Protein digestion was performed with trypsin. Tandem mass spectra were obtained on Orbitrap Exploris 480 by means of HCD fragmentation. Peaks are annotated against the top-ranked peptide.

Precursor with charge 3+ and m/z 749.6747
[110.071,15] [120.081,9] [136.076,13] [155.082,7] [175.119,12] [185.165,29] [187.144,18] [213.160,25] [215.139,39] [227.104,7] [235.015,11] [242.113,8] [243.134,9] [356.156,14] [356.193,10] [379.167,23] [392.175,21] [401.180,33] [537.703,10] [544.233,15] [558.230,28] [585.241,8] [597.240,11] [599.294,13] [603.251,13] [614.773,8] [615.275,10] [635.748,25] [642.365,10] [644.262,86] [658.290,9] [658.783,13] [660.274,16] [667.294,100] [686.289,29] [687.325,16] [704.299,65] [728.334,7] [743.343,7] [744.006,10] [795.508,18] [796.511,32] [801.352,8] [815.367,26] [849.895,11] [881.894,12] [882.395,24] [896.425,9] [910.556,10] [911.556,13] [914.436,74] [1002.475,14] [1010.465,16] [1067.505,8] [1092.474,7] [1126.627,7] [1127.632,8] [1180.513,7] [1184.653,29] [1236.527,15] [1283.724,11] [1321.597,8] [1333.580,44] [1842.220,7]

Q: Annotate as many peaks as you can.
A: 110.071 imm H, 136.076 imm Y, 155.082 internal-PG, 242.113 internal-PGS, 356.156 internal-PGSN, 356.193 y(3), 392.175 b(8)-H2O++, 401.180 b(8)++, 585.241 b(6)-H2O, 599.294 y(5), 603.251 b(6), 658.290 y(12)-H2O++, 658.783 y(12)-NH3++, 667.294 y(12)++, 686.289 b(7)-H2O, 704.299 b(7), 728.334 y(6), 744.006 parent-NH3+++, 801.352 b(8), 815.367 y(7), 896.425 b(9)-H2O, 914.436 b(9), 1092.474 y(9), 1236.527 y(11), 1333.580 y(12)

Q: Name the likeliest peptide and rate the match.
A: AGHSSYTPLPGSNYSEGWHIS
How sure: confident